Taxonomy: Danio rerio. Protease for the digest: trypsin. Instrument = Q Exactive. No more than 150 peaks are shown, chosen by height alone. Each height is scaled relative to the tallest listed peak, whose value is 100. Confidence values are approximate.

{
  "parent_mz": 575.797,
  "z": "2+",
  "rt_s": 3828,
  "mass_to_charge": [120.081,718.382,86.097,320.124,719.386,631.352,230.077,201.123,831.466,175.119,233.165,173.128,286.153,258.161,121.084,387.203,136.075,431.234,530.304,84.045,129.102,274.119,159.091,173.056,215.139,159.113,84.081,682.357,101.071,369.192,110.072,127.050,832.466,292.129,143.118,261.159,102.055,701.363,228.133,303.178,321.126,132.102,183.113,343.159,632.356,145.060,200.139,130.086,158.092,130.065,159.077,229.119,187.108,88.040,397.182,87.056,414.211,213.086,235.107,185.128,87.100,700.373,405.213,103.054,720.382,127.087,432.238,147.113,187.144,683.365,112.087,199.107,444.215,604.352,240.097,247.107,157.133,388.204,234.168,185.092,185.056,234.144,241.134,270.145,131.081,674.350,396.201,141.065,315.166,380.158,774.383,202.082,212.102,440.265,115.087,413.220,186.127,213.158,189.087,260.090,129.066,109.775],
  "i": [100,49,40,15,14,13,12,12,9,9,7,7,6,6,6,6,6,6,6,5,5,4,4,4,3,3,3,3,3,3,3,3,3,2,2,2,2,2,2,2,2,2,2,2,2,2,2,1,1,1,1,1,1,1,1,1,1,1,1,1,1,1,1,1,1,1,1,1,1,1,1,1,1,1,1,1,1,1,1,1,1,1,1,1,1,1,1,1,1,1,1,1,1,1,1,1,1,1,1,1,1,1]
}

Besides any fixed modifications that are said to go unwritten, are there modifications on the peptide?
No modifications to list.

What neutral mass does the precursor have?
1149.579 Da. Working: subtract the proton mass 1.00728 from the m/z, then multiply by 2.

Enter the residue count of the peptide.
Peptide length = 10 residues.

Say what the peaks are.
84.045 Q-NH3 immonium; 86.097 L/I immonium; 87.100 L/I immonium 13C; 88.040 D immonium; 101.071 Q immonium; 112.087 R-NH3 immonium; 120.081 F immonium; 121.084 F immonium 13C; 145.060 a2; 158.092 y1-NH3; 173.056 b2; 173.128 IS-CO internal; 175.119 y1; 183.113 IS-H2O internal; 189.087 ST internal; 200.139 VQ-CO internal; 201.123 IS internal; 228.133 VQ internal; 233.165 FI-CO internal; 234.168 FI-CO internal 13C; 261.159 FI internal; 286.153 y2-NH3; 292.129 a3; 303.178 y2; 320.124 b3; 321.126 b3 13C; 414.211 y3-NH3; 431.234 y3; 432.238 y3 13C; 530.304 y4; 631.352 y5; 632.356 y5 13C; 700.373 y6-H2O; 701.363 y6-NH3; 718.382 y6; 719.386 y6 13C; 831.466 y7; 832.466 y7 13C

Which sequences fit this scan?
GDFISTVQQR - 99%

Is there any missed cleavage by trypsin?
Missed cleavages: none.

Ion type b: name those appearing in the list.
b2 and b3.

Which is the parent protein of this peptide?
Malate dehydrogenase (mdh1aa, A0A8M1P861), residues 221 to 230.

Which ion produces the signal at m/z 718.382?
The peak at m/z 718.382 is y6: the last 6 residues (STVQQR), charge 1+.